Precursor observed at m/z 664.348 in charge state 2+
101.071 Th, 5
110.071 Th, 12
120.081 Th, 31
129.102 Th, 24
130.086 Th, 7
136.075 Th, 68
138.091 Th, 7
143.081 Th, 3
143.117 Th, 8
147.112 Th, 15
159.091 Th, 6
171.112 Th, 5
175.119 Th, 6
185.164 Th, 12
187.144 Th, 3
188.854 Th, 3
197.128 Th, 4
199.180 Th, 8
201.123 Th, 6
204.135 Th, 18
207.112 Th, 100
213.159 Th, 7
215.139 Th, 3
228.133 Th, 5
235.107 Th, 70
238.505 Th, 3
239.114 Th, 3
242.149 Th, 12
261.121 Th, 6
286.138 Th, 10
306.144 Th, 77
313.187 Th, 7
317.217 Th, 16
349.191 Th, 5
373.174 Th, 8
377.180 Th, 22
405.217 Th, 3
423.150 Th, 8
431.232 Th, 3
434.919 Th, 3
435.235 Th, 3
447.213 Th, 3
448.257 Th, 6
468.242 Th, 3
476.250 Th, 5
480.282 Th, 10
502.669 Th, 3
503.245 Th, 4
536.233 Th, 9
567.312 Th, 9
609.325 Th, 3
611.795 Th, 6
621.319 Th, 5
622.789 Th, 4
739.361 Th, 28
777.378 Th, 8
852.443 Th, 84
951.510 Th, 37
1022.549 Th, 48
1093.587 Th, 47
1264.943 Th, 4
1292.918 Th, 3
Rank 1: AYAAVID(+57.02)SYLGK [90%]
Chemical formula: C61H94N14O19; Share of listed intensity explained: 80%; Cleavages seen: 10 of 11; Observed mass: 1326.681 Da
Peak identities: y1 at 147.11 | y2 at 204.14 | y3 at 317.22 | y4 at 480.28 | y5 at 567.31 | y6 at 739.36 | y7 at 852.44 | y8 at 951.51 | y9 at 1022.55 | y10 at 1093.59 | b2 at 235.11 | b3 at 306.14 | b4 at 377.18 | b5 at 476.25 | y1-H2O at 129.10 | y1-NH3 at 130.09 | a2 at 207.11 | a5 at 448.26 | internal-AA at 143.08 | internal-AV-CO at 143.12 | internal-AV at 171.11 | internal-VI-CO at 185.16 | internal-VI at 213.16 | internal-AAV at 242.15 | internal-ID(+57.02) at 286.14 | internal-D(+57.02)SY at 423.15 | internal-ID(+57.02)SY at 536.23 | Y immonium at 136.08

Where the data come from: Biological source: Flavobacterium johnsoniae. Experimental condition: strain: CJ1827 (streptomycin-resistant derivative of ATCC 17061); material: cell lysate; medium: Casitone Yeast Extract (CYE); extract: anti-GFP co-immunoprecipitation after DSSO cross-linking. Proteins were subjected to digestion with trypsin. MS instrument: Q Exactive Plus. These are deconvoluted peaks, so an ion of higher charge, the precursor included, can appear at its 1+ m/z.